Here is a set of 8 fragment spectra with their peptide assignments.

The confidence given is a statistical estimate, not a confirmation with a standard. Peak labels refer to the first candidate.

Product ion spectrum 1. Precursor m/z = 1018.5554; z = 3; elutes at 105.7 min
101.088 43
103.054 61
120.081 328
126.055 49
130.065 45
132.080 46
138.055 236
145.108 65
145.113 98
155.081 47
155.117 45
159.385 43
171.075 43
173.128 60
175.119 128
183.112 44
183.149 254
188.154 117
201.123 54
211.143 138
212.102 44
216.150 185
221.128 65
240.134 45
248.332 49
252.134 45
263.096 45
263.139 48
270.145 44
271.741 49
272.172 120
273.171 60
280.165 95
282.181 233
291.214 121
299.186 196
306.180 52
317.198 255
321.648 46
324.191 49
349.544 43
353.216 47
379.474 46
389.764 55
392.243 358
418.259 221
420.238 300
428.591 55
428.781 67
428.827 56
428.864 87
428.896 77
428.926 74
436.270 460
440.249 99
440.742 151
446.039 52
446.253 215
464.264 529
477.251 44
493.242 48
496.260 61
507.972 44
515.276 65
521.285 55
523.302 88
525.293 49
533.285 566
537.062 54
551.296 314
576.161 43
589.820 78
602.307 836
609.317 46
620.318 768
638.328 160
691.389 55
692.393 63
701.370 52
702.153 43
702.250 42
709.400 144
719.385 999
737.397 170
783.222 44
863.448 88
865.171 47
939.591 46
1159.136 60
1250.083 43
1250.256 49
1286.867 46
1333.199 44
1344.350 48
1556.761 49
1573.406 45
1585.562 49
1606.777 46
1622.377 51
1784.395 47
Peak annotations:
m/z 175.119: y1
m/z 272.172: y2
m/z 440.742: y8^2
m/z 589.820: y11^2
m/z 1159.136: y23^2
m/z 216.150: b1
m/z 317.198: b2
m/z 464.264: b3
m/z 551.296: b4
m/z 638.328: b5
m/z 737.397: b6
m/z 525.293: y4-NH3
m/z 863.448: y8-NH3
m/z 496.260: y9-NH3^2
m/z 299.186: b2-H2O
m/z 446.253: b3-H2O
m/z 533.285: b4-H2O
m/z 620.318: b5-H2O
m/z 719.385: b6-H2O
m/z 188.154: a1
m/z 436.270: a3
m/z 523.302: a4
m/z 709.400: a6
m/z 155.081: PG internal
m/z 173.128: SI-CO internal
m/z 183.112: SI-H2O internal
m/z 183.149: PL-CO internal
m/z 201.123: SI internal
m/z 211.143: PL internal
m/z 252.134: PGP internal
m/z 282.181: PLA internal
m/z 440.249: PLAAS internal
m/z 120.081: Imm-F
m/z 145.108: cleaved tag
Match: (+144.10)-ATFSSVPLAASISAVSLEVAQPGPSNRPR
Estimated confidence: 90%

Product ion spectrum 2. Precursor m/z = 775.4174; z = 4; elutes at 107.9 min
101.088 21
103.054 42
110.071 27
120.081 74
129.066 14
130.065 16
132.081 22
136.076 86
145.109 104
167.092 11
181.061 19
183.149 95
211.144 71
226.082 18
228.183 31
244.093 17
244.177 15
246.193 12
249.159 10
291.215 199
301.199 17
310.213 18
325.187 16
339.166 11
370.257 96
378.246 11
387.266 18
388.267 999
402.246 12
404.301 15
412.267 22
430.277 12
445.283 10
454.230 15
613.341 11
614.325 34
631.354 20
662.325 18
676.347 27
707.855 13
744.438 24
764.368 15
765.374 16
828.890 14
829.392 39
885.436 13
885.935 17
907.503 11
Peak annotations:
m/z 291.215: y1
m/z 388.267: y2
m/z 631.354: y4
m/z 744.438: y5
m/z 907.503: y6
m/z 244.177: b1
m/z 430.277: b3
m/z 676.347: b5
m/z 764.368: b12^2
m/z 828.890: b13^2
m/z 885.436: b14^2
m/z 370.257: y2-H2O
m/z 613.341: y4-H2O
m/z 614.325: y4-NH3
m/z 412.267: b3-H2O
m/z 183.149: PL-CO internal
m/z 211.144: PL internal
m/z 226.082: EN-H2O internal
m/z 244.093: EN internal
m/z 310.213: PLV internal
m/z 325.187: PLN internal
m/z 454.230: PLNE internal
m/z 110.071: Imm-H
m/z 120.081: Imm-F
m/z 136.076: Imm-Y
m/z 145.109: cleaved tag
m/z 885.935: b14^2 isotope
Match: (+144.10)-VVSMDENFHPLNELIPLVYIQDPK(+144.10)
Estimated confidence: 90%

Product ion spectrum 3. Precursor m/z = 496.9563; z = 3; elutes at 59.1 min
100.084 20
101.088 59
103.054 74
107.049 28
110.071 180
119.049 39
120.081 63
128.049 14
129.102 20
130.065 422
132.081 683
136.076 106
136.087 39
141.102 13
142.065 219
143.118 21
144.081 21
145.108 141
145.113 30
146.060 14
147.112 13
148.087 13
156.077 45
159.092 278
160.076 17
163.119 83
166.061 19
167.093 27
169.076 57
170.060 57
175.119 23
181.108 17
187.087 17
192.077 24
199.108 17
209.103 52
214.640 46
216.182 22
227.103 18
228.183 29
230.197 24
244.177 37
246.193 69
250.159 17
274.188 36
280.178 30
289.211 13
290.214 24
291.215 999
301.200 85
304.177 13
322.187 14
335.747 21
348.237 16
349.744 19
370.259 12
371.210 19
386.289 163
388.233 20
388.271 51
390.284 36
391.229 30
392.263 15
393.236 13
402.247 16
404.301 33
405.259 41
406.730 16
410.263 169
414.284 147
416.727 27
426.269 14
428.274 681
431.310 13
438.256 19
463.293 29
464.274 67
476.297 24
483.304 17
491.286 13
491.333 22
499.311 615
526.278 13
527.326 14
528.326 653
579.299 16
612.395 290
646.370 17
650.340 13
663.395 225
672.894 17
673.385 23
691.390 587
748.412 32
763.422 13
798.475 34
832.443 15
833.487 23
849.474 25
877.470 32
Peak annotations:
m/z 291.215: y1
m/z 428.274: y2
m/z 214.640: y2^2
m/z 499.311: y3
m/z 250.159: y3^2
m/z 612.395: y4
m/z 798.475: y5
m/z 244.177: b1
m/z 301.200: b2
m/z 414.284: b3
m/z 528.326: b4
m/z 691.390: b5
m/z 877.470: b6
m/z 274.188: y1-NH3
m/z 410.263: y2-H2O
m/z 391.229: y5-NH3^2
m/z 673.385: b5-H2O
m/z 216.182: a1
m/z 386.289: a3
m/z 663.395: a5
m/z 849.474: a6
m/z 491.286: precursor-NH3^3
m/z 181.108: AH-CO internal
m/z 209.103: AH internal
m/z 322.187: LAH internal
m/z 371.210: WLA internal
m/z 110.071: Imm-H
m/z 136.076: Imm-Y
m/z 159.092: Imm-W
m/z 145.108: cleaved tag
Match: (+144.10)-VGINYWLAHK(+144.10)
Estimated confidence: 99%

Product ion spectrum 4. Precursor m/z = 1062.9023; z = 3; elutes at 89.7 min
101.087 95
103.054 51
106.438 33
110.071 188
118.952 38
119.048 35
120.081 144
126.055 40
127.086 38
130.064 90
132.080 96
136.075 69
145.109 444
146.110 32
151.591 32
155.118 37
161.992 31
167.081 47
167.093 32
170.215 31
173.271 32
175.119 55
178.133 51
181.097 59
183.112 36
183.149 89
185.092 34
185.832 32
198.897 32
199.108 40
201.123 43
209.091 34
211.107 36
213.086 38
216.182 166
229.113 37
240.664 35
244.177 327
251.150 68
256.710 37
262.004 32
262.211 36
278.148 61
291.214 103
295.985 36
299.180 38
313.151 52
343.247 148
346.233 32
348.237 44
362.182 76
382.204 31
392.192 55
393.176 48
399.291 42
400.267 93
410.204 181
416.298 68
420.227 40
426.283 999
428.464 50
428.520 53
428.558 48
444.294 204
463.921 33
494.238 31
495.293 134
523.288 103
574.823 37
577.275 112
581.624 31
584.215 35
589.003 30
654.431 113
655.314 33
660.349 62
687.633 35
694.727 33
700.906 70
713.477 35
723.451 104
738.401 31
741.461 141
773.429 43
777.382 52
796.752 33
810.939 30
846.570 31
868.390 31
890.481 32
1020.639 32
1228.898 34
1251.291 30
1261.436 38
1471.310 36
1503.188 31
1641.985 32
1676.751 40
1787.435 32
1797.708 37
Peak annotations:
m/z 175.119: y1
m/z 577.275: y4
m/z 777.382: y6
m/z 890.481: y7
m/z 244.177: b1
m/z 343.247: b2
m/z 444.294: b3
m/z 654.431: b5
m/z 741.461: b6
m/z 700.906: b12^2
m/z 426.283: b3-H2O
m/z 723.451: b6-H2O
m/z 216.182: a1
m/z 416.298: a3
m/z 313.151: PTN internal
m/z 410.204: PPTN internal
m/z 523.288: PPTNL internal
m/z 660.349: PPTNLH internal
m/z 110.071: Imm-H
m/z 145.109: cleaved tag
Match: (+144.10)-VVTPLSPPTNLHLEANPDTGVLTVSWER
Estimated confidence: 90%

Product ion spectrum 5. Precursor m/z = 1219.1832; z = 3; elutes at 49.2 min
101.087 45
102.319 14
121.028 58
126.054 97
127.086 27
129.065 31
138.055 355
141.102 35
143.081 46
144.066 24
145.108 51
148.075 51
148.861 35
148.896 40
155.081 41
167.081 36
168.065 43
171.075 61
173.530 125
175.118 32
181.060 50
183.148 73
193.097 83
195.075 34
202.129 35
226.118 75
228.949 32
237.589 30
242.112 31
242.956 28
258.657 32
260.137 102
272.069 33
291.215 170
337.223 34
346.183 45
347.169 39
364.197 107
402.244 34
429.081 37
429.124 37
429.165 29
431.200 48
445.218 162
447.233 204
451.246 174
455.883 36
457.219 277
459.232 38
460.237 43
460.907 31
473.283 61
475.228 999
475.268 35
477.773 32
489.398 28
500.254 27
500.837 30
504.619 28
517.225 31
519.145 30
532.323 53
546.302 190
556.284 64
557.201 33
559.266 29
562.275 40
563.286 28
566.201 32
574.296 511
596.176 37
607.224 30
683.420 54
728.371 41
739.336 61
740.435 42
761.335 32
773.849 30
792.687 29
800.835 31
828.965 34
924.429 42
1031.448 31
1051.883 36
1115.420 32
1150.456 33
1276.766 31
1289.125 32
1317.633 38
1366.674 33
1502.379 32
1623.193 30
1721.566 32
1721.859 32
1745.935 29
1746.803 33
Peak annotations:
m/z 291.215: y1
m/z 451.246: y2
m/z 739.336: y4
m/z 260.137: b1
m/z 347.169: b2
m/z 475.228: b3
m/z 574.296: b4
m/z 728.371: b6
m/z 562.275: y3-NH3
m/z 457.219: b3-H2O
m/z 556.284: b4-H2O
m/z 447.233: a3
m/z 546.302: a4
m/z 127.086: PG-CO internal
m/z 129.065: AG internal
m/z 143.081: AA internal
m/z 155.081: PG internal
m/z 226.118: PQ internal
m/z 145.108: cleaved tag
Match: (+144.10)-DSQVPGPIGC(+57.02)NC(+57.02)DPQGSVSSQC(+57.02)DAAGQC(+57.02)QC(+57.02)K(+144.10)
Estimated confidence: 90%

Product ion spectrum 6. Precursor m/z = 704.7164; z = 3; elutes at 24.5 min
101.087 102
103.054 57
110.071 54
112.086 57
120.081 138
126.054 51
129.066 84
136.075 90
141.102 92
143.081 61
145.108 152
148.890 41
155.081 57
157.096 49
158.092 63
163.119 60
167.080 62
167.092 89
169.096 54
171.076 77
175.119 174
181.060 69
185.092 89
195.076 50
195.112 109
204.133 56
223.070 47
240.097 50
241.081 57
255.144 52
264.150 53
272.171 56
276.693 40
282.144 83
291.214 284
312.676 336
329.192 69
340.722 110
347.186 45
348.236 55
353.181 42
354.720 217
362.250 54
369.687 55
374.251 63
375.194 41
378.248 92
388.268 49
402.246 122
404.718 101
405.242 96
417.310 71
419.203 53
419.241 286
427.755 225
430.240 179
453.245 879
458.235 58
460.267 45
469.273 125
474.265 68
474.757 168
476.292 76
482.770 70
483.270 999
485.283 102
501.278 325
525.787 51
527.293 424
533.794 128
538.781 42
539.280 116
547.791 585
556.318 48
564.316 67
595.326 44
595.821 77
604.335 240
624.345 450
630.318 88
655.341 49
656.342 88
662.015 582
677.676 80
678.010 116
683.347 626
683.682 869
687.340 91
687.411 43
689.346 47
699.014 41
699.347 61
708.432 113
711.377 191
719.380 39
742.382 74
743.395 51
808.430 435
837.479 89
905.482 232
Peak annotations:
m/z 175.119: y1
m/z 272.171: y2
m/z 430.240: y4
m/z 527.293: y5
m/z 264.150: y5^2
m/z 624.345: y6
m/z 312.676: y6^2
m/z 711.377: y7
m/z 808.430: y8
m/z 404.718: y8^2
m/z 905.482: y9
m/z 453.245: y9^2
m/z 417.310: b1
m/z 708.432: b3
m/z 354.720: b3^2
m/z 419.241: b4^2
m/z 483.270: b5^2
m/z 547.791: b6^2
m/z 604.335: b7^2
m/z 158.092: y1-NH3
m/z 255.144: y2-NH3
m/z 347.186: y7-H2O^2
m/z 501.278: y10-NH3^2
m/z 474.265: b5-H2O^2
m/z 474.757: b5-NH3^2
m/z 538.781: b6-H2O^2
m/z 539.280: b6-NH3^2
m/z 595.326: b7-H2O^2
m/z 595.821: b7-NH3^2
m/z 141.102: AP-CO internal
m/z 157.096: PS-CO internal
m/z 167.080: PS-H2O internal
m/z 169.096: AP internal
m/z 185.092: PS internal
m/z 195.112: PP internal
m/z 282.144: PPS internal
m/z 353.181: PPSA internal
m/z 112.086: Imm-R-NH3
m/z 136.075: Imm-Y
m/z 145.108: cleaved tag
Match: (+144.10)-K(+144.10)YQEQELPPSPPSAPR
Estimated confidence: 99%

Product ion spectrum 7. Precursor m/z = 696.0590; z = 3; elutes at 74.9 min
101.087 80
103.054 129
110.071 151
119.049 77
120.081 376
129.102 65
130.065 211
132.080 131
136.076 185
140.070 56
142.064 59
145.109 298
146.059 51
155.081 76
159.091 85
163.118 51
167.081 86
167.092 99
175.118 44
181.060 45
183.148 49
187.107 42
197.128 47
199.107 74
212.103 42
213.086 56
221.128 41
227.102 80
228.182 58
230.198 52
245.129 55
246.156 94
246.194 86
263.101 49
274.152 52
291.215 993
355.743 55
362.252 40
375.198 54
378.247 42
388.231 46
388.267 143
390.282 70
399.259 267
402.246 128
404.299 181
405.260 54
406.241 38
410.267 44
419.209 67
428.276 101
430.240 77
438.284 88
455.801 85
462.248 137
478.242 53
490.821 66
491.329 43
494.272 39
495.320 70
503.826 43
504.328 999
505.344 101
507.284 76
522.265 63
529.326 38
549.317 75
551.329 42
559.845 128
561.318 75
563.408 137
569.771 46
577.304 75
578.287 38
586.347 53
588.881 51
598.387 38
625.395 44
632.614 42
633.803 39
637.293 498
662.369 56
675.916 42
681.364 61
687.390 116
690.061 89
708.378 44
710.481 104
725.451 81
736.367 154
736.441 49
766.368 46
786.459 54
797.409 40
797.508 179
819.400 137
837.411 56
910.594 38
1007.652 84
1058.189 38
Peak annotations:
m/z 291.215: y1
m/z 563.408: y2
m/z 710.481: y3
m/z 355.743: y3^2
m/z 797.508: y4
m/z 399.259: y4^2
m/z 910.594: y5
m/z 455.801: y5^2
m/z 1007.652: y6
m/z 504.328: y6^2
m/z 625.395: y8^2
m/z 675.916: y9^2
m/z 725.451: y10^2
m/z 274.152: b1
m/z 375.198: b2
m/z 522.265: b3
m/z 637.293: b4
m/z 736.367: b5
m/z 837.411: b6
m/z 495.320: y6-H2O^2
m/z 559.845: y7-H2O^2
m/z 819.400: b6-H2O
m/z 246.156: a1
m/z 494.272: a3
m/z 690.061: precursor-H2O^3
m/z 199.107: EP-CO internal
m/z 227.102: EP internal
m/z 263.101: FD internal
m/z 120.081: Imm-F
m/z 145.109: cleaved tag
Match: (+144.10)-ETFDVTLEPLSFK(+144.10)K(+144.10)
Estimated confidence: 90%

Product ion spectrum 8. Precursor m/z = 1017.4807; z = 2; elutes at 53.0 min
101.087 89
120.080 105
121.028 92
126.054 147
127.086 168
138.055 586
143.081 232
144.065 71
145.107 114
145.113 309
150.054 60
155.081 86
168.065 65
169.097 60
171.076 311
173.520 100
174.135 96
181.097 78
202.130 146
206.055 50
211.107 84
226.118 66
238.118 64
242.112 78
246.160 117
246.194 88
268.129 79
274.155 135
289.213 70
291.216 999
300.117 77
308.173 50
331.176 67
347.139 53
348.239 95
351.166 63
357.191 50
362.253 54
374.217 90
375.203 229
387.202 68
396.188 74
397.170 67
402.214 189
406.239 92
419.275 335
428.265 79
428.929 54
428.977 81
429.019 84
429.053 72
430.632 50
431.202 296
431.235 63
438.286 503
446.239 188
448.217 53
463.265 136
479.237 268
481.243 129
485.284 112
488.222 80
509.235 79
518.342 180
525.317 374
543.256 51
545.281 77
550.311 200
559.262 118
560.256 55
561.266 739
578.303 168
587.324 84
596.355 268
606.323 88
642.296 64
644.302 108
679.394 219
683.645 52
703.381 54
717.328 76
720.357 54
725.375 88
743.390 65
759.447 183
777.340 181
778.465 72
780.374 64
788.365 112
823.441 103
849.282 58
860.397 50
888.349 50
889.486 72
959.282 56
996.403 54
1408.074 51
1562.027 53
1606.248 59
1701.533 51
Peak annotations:
m/z 291.216: y1
m/z 438.286: y2
m/z 525.317: y3
m/z 596.355: y4
m/z 743.390: y5
m/z 274.155: b1
m/z 375.203: b2
m/z 446.239: b3
m/z 561.266: b4
m/z 777.340: b6
m/z 679.394: y5-CH4SO
m/z 725.375: y5-H2O
m/z 778.465: y6-CH4SO
m/z 357.191: b2-H2O
m/z 543.256: b4-H2O
m/z 644.302: b5-H2O
m/z 246.160: a1
m/z 120.080: Imm-F
Match: (+144.10)-ETADTDTADQVM(+15.99)ASFK(+144.10)
Estimated confidence: 99%

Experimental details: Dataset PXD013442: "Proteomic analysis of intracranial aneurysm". The sample was obtained from Homo sapiens. Sample details: material: brain vessel tissue; groups in itraq mix: control and three intracranial aneurysm subgroups (pooled). Digested with trypsin. Acquisition details: instrument LTQ Orbitrap, fragmentation HCD.